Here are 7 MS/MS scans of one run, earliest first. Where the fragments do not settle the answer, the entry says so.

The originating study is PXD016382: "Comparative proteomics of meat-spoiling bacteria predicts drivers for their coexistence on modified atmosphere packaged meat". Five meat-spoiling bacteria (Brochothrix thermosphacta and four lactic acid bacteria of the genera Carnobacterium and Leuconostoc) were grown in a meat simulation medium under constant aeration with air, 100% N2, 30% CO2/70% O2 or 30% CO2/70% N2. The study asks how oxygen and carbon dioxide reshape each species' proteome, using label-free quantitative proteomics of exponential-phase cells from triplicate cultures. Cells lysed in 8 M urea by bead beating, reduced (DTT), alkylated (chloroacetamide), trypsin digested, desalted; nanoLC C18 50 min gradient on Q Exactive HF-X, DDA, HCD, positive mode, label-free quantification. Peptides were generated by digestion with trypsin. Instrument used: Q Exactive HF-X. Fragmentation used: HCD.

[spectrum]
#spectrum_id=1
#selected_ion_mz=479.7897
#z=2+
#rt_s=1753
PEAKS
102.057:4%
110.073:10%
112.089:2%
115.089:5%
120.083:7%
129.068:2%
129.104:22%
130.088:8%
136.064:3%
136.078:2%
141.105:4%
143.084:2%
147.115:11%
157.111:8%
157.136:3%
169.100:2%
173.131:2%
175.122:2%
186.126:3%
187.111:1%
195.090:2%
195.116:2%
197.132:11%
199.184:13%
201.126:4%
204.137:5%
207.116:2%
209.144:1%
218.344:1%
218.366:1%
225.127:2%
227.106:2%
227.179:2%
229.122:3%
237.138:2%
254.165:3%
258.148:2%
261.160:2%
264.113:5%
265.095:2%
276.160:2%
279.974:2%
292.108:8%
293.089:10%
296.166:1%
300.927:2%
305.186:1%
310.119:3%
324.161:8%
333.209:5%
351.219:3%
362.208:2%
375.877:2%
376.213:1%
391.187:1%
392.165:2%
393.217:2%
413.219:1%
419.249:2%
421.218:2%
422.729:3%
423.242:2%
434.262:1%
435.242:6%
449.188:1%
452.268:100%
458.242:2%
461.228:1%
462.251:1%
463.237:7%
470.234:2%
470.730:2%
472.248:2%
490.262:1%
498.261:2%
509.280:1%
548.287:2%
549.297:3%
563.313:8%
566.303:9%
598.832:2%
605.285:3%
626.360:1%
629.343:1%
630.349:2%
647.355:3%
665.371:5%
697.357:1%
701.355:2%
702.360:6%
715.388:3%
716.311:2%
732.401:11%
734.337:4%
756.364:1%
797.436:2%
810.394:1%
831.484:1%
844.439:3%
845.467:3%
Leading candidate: LIDDKINK
Match confidence: 90%
Modified residues: none
Molecular formula: C42H75N11O14
Cleavages seen: 4 of 7
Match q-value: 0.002
Observed mass: 957.565 Da
Order not fixed by the main ion series: D3-I6
Peak annotations: 147.115 y1, 261.160 y2, 732.401 y6, 423.242 y7 2+, 227.179 b2, 129.104 y1-H2O, 130.088 y1-NH3, 199.184 a2

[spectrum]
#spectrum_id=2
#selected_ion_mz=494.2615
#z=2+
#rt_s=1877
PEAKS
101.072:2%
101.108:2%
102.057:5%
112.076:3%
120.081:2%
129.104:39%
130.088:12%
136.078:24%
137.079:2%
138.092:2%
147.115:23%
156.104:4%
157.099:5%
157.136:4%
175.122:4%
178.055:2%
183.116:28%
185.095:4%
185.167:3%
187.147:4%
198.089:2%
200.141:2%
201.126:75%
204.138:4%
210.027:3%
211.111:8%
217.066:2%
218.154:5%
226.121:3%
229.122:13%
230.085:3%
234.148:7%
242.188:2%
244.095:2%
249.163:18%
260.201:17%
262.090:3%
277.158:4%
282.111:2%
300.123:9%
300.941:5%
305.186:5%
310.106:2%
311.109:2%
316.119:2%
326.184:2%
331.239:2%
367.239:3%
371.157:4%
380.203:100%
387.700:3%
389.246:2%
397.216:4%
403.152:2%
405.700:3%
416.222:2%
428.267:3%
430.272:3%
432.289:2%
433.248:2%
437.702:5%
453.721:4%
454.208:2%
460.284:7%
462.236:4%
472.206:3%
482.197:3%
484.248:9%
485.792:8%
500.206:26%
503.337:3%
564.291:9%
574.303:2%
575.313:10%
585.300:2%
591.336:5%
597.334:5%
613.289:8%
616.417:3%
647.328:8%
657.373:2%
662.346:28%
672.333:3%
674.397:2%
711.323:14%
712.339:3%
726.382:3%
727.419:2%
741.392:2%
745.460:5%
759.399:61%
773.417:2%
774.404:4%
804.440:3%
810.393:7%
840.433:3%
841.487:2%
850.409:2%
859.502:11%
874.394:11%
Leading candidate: EVPSDAEIK
Match confidence: 99%
Modified residues: none
Molecular formula: C42H70N10O17
Cleavages seen: 7 of 8
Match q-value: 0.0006
Observed mass: 986.508 Da
Order not fixed by the main ion series: E1-V2
Peak annotations: 147.115 y1, 260.201 y2, 389.246 y3, 460.284 y4, 575.313 y5, 662.346 y6, 759.399 y7, 380.203 y7 2+, 229.122 b2, 129.104 y1-H2O, 130.088 y1-NH3, 242.188 y2-H2O, 741.392 y7-H2O, 211.111 b2-H2O, 102.057 a1, 201.126 a2, 157.099 internal PS-CO, 185.095 internal PS, 282.111 internal PSD-H2O, 300.123 internal PSD, 316.119 internal DAE, 403.152 internal SDAE, 500.206 internal PSDAE, 613.289 internal PSDAEI, 101.108 K immonium
Probable second peptide in the scan: IYM(ox)MQTGK, charge 2, m/z 494.24; its peaks: 204.138 y2, 277.158 b2, 305.186 y3, 433.248 y4, 564.291 y5, 711.323 y6, 874.394 y7

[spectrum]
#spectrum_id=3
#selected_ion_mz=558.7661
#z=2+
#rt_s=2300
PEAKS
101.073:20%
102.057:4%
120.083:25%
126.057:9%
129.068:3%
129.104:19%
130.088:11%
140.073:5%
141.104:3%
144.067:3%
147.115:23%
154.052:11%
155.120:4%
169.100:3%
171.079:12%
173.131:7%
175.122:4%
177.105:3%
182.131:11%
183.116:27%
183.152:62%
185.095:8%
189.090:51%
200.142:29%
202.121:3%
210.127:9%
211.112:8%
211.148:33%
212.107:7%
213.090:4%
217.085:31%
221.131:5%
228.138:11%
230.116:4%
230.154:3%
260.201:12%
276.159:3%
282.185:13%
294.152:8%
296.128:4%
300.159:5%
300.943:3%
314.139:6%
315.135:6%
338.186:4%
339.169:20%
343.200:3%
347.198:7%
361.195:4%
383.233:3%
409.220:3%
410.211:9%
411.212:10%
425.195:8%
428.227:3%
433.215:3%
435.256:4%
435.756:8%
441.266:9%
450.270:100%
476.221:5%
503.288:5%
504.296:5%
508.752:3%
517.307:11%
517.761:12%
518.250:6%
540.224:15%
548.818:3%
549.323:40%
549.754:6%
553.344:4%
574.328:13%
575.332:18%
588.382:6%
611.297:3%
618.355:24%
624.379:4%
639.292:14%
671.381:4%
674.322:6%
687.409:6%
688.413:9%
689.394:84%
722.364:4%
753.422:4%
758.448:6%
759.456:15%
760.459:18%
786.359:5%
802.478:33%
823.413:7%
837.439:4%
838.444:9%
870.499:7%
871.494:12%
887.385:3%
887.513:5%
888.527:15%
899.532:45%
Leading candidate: QTTFVDMM(ox)K
Match confidence: 85%
Modified residues: oxidation on M8
Molecular formula: C47H77N11O16S2
Cleavages seen: 7 of 8
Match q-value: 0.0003
Observed mass: 1115.518 Da
Order not fixed by the main ion series: Q1-T2
Peak annotations: 147.115 y1, 294.152 y2, 425.195 y3, 540.224 y4, 639.292 y5, 786.359 y6, 230.116 b2, 129.104 y1-H2O, 130.088 y1-NH3, 230.154 y2-CH4SO, 361.195 y3-CH4SO, 476.221 y4-CH4SO, 722.364 y6-CH4SO, 823.413 y7-CH4SO, 212.107 b2-H2O, 213.090 b2-NH3, 314.139 b3-NH3, 674.322 b6-H2O, 101.073 a1, 202.121 a2, 549.754 prec-H2O 2+, 120.083 F immonium

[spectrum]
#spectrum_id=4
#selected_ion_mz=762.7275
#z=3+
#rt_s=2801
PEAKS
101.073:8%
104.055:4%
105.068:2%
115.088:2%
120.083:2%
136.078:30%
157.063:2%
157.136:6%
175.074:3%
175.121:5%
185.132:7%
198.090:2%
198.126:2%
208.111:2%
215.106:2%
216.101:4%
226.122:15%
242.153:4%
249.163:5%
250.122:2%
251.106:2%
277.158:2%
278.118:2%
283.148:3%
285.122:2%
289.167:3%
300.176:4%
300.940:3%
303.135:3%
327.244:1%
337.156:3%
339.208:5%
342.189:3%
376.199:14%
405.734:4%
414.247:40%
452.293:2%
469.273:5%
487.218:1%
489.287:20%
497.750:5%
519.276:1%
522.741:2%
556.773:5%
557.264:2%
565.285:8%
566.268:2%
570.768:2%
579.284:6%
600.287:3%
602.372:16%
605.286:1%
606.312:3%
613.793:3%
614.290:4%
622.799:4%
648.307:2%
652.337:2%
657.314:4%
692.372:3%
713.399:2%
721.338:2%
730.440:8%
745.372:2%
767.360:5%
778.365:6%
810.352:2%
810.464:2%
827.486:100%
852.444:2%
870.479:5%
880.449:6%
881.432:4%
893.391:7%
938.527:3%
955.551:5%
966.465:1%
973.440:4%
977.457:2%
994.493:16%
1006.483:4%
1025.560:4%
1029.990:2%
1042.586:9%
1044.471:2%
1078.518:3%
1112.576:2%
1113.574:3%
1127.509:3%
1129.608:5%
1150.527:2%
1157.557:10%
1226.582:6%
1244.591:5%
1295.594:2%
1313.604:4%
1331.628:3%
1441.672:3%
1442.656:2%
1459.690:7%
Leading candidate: LAGLC(cam)HDLNYSSQPQILSNR
Match confidence: 99%
Modified residues: carbamidomethylation on C5
Molecular formula: C97H156N30O32S
Cleavages seen: 16 of 19
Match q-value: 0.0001
Observed mass: 2285.161 Da
Order not fixed by the main ion series: L1-A2, C5-H6, P14-Q15
Peak annotations: 175.121 y1, 289.167 y2, 376.199 y3, 489.287 y4, 602.372 y5, 827.486 y7, 414.247 y7 2+, 955.551 y8, 1042.586 y9, 1129.608 y10, 966.465 y16 2+, 185.132 b2, 242.153 b3, 652.337 b6, 767.360 b7, 880.449 b8, 994.493 b9, 497.750 b9 2+, 1157.557 b10, 579.284 b10 2+, 1244.591 b11, 622.799 b11 2+, 1331.628 b12, 1459.690 b13, 713.399 y6-NH3, 810.464 y7-NH3, 405.734 y7-NH3 2+, 938.527 y8-NH3, 469.273 y8-H2O 2+, 1025.560 y9-NH3, 977.457 b9-NH3, 570.768 b10-NH3 2+, 1226.582 b11-H2O, 613.793 b11-H2O 2+, 614.290 b11-NH3 2+, 1313.604 b12-H2O, 657.314 b12-H2O 2+, 1441.672 b13-H2O, 1442.656 b13-NH3, 721.338 b13-H2O 2+, 157.136 a2, 157.063 internal SS-H2O, 175.074 internal SS, 198.090 internal SQ-H2O, 198.126 internal QP-CO, 216.101 internal SQ, 226.122 internal QP, 250.122 internal NY-CO, 251.106 internal YS, 278.118 internal NY, 285.122 internal SSQ-H2O, 303.135 internal SSQ, 339.208 internal PQI, 452.293 internal PQIL, 101.073 Q immonium, 136.078 Y immonium
Probable second peptide in the scan: MPLIEMHGNNGSIDGDSAAAMR, charge 3, m/z 763.03; its peaks: 342.189 b3, 519.276 y5, 606.312 y6, 778.365 y8, 893.391 y9, 1006.483 y10, 1150.527 y12

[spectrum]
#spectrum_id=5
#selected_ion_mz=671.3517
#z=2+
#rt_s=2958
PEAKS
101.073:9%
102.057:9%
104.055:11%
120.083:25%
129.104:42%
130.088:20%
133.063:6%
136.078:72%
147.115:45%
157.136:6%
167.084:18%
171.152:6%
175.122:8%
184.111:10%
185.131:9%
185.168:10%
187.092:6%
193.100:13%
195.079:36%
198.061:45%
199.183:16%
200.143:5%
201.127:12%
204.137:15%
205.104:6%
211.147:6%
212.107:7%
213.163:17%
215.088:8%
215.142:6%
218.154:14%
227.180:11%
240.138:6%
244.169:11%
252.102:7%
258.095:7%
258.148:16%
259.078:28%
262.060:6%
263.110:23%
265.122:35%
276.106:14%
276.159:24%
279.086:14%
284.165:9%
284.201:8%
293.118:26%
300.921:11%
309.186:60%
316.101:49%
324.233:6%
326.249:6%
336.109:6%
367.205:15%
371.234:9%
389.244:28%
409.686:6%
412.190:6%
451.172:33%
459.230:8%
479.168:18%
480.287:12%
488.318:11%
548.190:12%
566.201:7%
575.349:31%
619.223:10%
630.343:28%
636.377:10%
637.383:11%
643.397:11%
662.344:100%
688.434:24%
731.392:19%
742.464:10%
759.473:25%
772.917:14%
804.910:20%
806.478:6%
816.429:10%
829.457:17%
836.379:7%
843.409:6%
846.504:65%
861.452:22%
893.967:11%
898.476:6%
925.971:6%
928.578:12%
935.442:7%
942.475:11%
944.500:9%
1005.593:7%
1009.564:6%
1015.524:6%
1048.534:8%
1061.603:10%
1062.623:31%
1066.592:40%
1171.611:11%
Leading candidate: QM(ox)GYSALSVLEK
Match confidence: 99%
Modified residues: oxidation on M2
Molecular formula: C58H96N14O20S
Cleavages seen: 10 of 11
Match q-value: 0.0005
Observed mass: 1340.689 Da
Order not fixed by the main ion series: Q1-M2
Peak annotations: 147.115 y1, 276.159 y2, 389.244 y3, 488.318 y4, 575.349 y5, 688.434 y6, 759.473 y7, 846.504 y8, 1009.564 y9, 1066.592 y10, 276.106 b2, 129.104 y1-H2O, 130.088 y1-NH3, 258.148 y2-H2O, 371.234 y3-H2O, 212.107 b2-CH4SO, 258.095 b2-H2O, 259.078 b2-NH3, 316.101 b3-NH3, 479.168 b4-NH3, 566.201 b5-NH3, 836.379 b8-H2O, 935.442 b9-H2O, 1048.534 b10-H2O, 101.073 a1, 662.344 prec-H2O 2+, 157.136 internal AL-CO, 185.131 internal AL, 185.168 internal VL-CO, 201.127 internal LS, 213.163 internal VL, 102.057 E immonium, 104.055 M immonium, 136.078 Y immonium

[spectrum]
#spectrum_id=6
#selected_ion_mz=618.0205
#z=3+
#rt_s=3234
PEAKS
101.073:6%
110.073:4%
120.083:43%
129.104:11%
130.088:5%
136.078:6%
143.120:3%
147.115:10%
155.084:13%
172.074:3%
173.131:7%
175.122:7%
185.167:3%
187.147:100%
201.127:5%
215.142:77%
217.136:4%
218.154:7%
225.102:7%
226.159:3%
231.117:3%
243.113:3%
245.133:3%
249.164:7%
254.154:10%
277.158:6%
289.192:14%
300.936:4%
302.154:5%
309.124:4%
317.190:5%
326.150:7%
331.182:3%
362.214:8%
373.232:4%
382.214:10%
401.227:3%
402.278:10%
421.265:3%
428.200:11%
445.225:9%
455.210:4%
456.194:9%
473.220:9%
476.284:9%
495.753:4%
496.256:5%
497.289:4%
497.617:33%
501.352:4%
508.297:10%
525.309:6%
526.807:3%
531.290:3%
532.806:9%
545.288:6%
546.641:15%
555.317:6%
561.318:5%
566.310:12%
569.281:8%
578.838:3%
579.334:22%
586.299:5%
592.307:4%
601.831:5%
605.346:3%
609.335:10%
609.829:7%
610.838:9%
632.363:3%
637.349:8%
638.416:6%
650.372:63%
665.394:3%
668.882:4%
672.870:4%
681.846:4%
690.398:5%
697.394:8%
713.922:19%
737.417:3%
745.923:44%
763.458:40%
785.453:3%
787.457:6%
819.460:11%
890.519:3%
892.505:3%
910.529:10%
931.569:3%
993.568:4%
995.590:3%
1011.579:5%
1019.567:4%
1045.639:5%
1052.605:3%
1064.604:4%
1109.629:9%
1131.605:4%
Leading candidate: TLFPGVQGGPLM(ox)HVIAAK
Match confidence: 99%
Modified residues: oxidation on M12
Molecular formula: C85H138N22O22S
Cleavages seen: 14 of 17
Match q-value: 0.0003
Observed mass: 1851.040 Da
Order not fixed by the main ion series: T1-L2, V6-Q7, P10-L11
Peak annotations: 147.115 y1, 218.154 y2, 289.192 y3, 402.278 y4, 501.352 y5, 638.416 y6, 785.453 y7, 995.590 y9, 1052.605 y10, 526.807 y10 2+, 1109.629 y11, 555.317 y11 2+, 668.882 y13 2+, 697.394 y14 2+, 745.923 y15 2+, 497.617 y15 3+, 819.460 y16 2+, 546.641 y16 3+, 215.142 b2, 362.214 b3, 129.104 y1-H2O, 130.088 y1-NH3, 201.127 y2-NH3, 1045.639 y11-CH4SO, 610.838 y12-NH3 2+, 665.394 y14-CH4SO 2+, 713.922 y15-CH4SO 2+, 737.417 y15-NH3 2+, 787.457 y16-CH4SO 2+, 187.147 a2, 243.113 internal QGG, 254.154 internal PGV, 302.154 internal FPG, 382.214 internal PGVQ, 401.227 internal FPGV, 421.265 internal HVIA, 496.256 internal PGVQGG, 101.073 Q immonium, 110.073 H immonium, 120.083 F immonium

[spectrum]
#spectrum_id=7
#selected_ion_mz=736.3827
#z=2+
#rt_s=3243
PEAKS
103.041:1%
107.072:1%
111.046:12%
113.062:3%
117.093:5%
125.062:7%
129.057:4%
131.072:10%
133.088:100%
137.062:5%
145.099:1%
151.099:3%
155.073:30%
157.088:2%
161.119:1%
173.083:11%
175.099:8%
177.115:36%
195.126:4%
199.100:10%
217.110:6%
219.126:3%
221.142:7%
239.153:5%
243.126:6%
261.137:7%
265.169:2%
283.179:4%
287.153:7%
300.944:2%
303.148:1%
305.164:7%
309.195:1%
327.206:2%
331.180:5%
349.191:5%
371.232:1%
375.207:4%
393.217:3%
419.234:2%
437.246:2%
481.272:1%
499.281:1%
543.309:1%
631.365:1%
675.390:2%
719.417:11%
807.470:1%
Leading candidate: TAEEAYAYLEAIK
Match confidence: 60%
Observed mass: 1470.751 Da
Peak annotations: 807.470 y7, 145.099 a2